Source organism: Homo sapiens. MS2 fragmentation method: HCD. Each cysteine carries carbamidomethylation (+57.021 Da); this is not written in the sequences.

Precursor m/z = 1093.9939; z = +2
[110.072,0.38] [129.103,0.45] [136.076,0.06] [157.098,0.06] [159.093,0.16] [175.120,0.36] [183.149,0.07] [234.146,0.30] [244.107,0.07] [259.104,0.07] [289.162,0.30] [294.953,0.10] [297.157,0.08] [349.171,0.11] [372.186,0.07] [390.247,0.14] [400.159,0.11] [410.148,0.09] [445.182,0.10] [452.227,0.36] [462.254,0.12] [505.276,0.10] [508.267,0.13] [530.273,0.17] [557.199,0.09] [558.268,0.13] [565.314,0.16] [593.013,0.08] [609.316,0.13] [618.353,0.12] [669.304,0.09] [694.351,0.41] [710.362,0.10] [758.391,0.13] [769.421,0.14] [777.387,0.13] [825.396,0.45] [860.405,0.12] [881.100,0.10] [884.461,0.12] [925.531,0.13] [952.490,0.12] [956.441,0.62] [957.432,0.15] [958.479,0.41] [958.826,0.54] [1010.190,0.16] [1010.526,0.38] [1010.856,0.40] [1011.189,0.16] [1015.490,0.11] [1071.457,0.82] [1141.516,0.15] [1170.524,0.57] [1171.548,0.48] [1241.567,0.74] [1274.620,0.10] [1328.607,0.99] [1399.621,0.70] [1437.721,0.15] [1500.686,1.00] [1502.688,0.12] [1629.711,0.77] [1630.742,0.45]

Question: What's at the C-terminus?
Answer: R = arginine.

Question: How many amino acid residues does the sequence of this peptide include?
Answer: It has 19 residues.

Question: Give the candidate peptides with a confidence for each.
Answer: LSNGWETASAVDMMELYNR - 99%

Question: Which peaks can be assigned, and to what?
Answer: 175.120 y1, 289.162 y2, 452.227 y3, 565.314 y4, 694.351 y5, 825.396 y6, 956.441 y7, 1071.457 y8, 1170.524 y9, 1241.567 y10, 1328.607 y11, 1399.621 y12, 1500.686 y13, 1629.711 y14, 372.186 b4, 558.268 b5, 297.157 b3-H2O, 669.304 b6-H2O, 530.273 a5, 244.107 int(GW), 259.104 int(SNG), 445.182 int(SNGW), 136.076 Y immonium, 159.093 W immonium